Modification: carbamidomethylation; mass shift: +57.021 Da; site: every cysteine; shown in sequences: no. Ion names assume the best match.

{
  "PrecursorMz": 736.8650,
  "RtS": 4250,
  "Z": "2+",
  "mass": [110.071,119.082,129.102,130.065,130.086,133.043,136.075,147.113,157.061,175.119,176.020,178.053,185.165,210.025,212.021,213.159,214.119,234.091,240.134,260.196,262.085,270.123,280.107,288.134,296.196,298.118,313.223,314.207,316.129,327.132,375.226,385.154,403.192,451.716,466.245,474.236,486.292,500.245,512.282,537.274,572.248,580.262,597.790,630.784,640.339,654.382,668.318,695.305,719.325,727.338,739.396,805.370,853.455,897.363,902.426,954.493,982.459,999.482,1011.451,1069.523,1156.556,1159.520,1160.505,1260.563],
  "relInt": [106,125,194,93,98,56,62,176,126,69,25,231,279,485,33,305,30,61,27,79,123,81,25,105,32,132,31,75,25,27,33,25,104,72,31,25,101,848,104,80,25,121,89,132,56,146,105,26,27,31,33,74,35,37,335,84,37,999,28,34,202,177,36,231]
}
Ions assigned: 175.119 y1; 466.245 y4; 537.274 y5; 668.318 y6; 805.370 y7; 403.192 y7++; 902.426 y8; 451.716 y8++; 999.482 y9; 500.245 y9++; 1159.520 y10; 580.262 y10++; 1260.563 y11; 630.784 y11++; 213.159 b2; 314.207 b3; 474.236 b4; 982.459 y9-NH3; 296.196 b3-H2O; 185.165 a2; 234.091 int TC-CO; 262.085 int TC; 110.071 immonium H; 133.043 immonium C(cam); 136.075 immonium Y
Peptide: VITCPPHMAYGAR (prob. 0.90)
Theoretical neutral mass: 1471.7064 Da; Mass error: +6.1 ppm; Cleavages seen: 9 of 12; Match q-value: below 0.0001; Protein: 39 kDa FK506-binding nuclear protein (Fkbp39, P54397); Taxon: Drosophila melanogaster; Measured neutral mass: 1471.715 Da
Probable co-eluting peptide: EWSDTNVQHDIK/2 at m/z 736.34, with 147.113 y1; 260.196 y2; 316.129 b2; 375.226 y3; 512.282 y4; 640.339 y5; 853.455 y7; 954.493 y8; 1069.523 y9; 1156.556 y10

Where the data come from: Derived from Drosophila melanogaster. Co-immunoprecipitation mass spectrometry was used to find endogenous interactors of the Drosophila adiponectin receptor (AdipoR). Myc-tagged AdipoR was pulled down with anti-Myc beads from larvae that express it ubiquitously. Wild-type larvae and larvae expressing an unrelated Myc-tagged seven-pass membrane protein (Smo-myc) served as negative controls, and co-expression with human adiponectin served as a positive control, each in triplicate. Sample details: material: whole larvae lysate; extract: anti-Myc immunoprecipitation. Peptides were generated by digestion with trypsin. Run on Q Exactive.